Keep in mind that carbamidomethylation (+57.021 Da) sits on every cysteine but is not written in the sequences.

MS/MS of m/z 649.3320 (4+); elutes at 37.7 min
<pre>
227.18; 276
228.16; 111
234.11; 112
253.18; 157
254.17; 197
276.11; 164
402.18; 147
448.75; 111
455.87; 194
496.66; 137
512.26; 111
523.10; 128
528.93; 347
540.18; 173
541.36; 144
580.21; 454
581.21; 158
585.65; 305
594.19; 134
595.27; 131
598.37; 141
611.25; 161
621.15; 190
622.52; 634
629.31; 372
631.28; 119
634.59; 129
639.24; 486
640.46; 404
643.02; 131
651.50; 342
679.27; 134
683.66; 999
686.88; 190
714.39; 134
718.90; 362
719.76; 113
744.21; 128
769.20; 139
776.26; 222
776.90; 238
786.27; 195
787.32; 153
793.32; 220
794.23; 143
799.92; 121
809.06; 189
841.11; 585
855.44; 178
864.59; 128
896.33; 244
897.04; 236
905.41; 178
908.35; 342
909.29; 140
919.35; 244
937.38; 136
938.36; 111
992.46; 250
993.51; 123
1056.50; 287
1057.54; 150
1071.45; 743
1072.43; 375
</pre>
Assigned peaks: no assignments
Top hit: no confident match

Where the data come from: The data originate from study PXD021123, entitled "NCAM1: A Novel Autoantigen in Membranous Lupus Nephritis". Sample origin: Homo sapiens. The peptides result from digestion with trypsin. Spectra were recorded on Orbitrap Fusion Lumos using HCD fragmentation. The fragment scans are low resolution (about ±0.5 m/z).